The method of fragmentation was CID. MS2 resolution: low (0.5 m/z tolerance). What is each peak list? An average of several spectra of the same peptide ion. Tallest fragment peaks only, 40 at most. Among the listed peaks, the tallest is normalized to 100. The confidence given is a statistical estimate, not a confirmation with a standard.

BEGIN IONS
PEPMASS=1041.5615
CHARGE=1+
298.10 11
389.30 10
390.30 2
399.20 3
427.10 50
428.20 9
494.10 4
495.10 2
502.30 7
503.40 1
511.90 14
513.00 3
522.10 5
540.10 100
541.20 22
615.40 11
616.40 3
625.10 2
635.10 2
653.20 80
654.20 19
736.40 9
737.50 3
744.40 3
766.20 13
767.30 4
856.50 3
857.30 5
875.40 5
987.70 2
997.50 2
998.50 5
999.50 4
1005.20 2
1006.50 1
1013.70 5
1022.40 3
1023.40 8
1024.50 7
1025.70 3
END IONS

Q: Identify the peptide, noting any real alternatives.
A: Q[Gln->pyro-Glu]WELLLEK, 0.99

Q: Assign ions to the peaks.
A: 389.30 -> y3, 502.30 -> y4, 615.40 -> y5, 744.40 -> y6, 298.10 -> b2, 427.10 -> b3, 540.10 -> b4, 653.20 -> b5, 766.20 -> b6, 399.20 -> a3, 1023.40 -> parent-H2O, 390.30 -> y3 13C, 428.20 -> b3 13C, 503.40 -> y4 13C, 541.20 -> b4 13C, 616.40 -> y5 13C, 654.20 -> b5 13C, 767.30 -> b6 13C

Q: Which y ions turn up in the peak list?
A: y3, y4, y5 and y6.

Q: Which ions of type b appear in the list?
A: b2, b3, b4, b5 and b6.

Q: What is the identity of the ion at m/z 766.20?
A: m/z 766.20 is labelled b6, which refers to the first 6 residues (QWELLL), charge 1+.

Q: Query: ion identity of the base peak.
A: For m/z 540.10, the assignment is b4: the first 4 residues (QWEL), charge 1+.